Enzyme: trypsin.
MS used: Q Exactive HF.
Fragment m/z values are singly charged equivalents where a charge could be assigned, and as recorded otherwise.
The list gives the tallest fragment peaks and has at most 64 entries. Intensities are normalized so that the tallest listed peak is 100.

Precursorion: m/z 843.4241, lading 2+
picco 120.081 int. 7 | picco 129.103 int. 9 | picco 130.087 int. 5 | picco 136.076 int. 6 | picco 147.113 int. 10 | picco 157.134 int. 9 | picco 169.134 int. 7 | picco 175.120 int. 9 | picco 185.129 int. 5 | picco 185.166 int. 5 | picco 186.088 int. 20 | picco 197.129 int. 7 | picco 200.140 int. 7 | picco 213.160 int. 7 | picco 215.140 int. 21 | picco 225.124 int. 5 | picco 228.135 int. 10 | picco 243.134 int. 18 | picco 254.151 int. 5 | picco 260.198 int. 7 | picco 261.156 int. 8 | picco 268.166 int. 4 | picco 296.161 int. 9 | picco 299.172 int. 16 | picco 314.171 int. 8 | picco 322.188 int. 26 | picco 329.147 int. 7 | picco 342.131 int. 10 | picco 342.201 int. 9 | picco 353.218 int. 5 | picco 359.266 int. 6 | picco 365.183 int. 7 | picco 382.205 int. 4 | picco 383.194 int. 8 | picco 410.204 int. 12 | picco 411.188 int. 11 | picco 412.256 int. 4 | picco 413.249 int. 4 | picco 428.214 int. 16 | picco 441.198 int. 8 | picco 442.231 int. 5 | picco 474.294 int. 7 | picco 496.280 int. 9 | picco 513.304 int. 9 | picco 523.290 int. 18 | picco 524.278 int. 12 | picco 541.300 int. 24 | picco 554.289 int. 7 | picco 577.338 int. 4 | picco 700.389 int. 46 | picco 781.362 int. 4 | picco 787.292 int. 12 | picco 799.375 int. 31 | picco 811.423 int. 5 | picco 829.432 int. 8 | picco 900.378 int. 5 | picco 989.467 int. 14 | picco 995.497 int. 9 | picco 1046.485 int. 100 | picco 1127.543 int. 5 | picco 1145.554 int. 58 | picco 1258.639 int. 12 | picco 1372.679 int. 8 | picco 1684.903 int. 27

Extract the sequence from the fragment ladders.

The precursor's neutral mass is 1684.834 Da, given m/z 843.4241 and charge 2+.

y series, C-terminal end first, starting from the mass of water plus a proton (19.018):
y1 147.113: +128.095 = K
y2 260.198: +113.085 = L/I
y3 359.266: +99.068 = V
y4 474.294: +115.028 = D
y6 700.389: +226.095 = a gap that fits E + P (order open)
y7 829.432: +129.043 = E
y8 989.467: +160.035 = C(+57.02)
y9 1046.485: +57.018 = G
y10 1145.554: +99.069 = V
y11 1258.639: +113.085 = L/I
y12 1372.679: +114.040 = N
MH+ - last y ion: 313.16 = a gap that this step does not resolve

Here is the b series, read from the N-terminus and starting from a proton (1.007):
b2 243.134: +242.127 = a gap that fits E + L/I, or K + N (order open)
b3 314.171: +71.037 = A
b4 428.214: +114.043 = N
b5 541.300: +113.086 = L/I

Result: {242.127}ANLVGC(+57.02)E{226.095}DVLK, incomplete where a mass is shown. Mass does not tell L from I, so L stands for either.

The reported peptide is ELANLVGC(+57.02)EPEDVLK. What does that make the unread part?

EL weighs 242.127, for the gap of 242.127.
PE weighs 226.095, for the gap of 226.095.
The whole peptide comes to 1684.834 Da, against 1684.834 measured.

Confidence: 99%
Peaks accounted for: 147.11 -> y1, 260.20 -> y2, 359.27 -> y3, 474.29 -> y4, 700.39 -> y6, 829.43 -> y7, 989.47 -> y8, 1046.49 -> y9, 1145.55 -> y10, 1258.64 -> y11, 1372.68 -> y12, 243.13 -> b2, 314.17 -> b3, 428.21 -> b4, 541.30 -> b5, 129.10 -> y1-H2O, 130.09 -> y1-NH3, 811.42 -> y7-H2O, 1127.54 -> y10-H2O, 225.12 -> b2-H2O, 296.16 -> b3-H2O, 410.20 -> b4-H2O, 411.19 -> b4-NH3, 523.29 -> b5-H2O, 524.28 -> b5-NH3, 215.14 -> a2, 513.30 -> a5, 157.13 -> LA-CO internal, 185.13 -> LA internal, 185.17 -> LV-CO internal, 186.09 -> AN internal, 200.14 -> NL-CO internal, 213.16 -> LV internal, 228.14 -> NL internal, 299.17 -> LAN internal, 342.13 -> PED internal, 412.26 -> LANL internal, 441.20 -> PEDV internal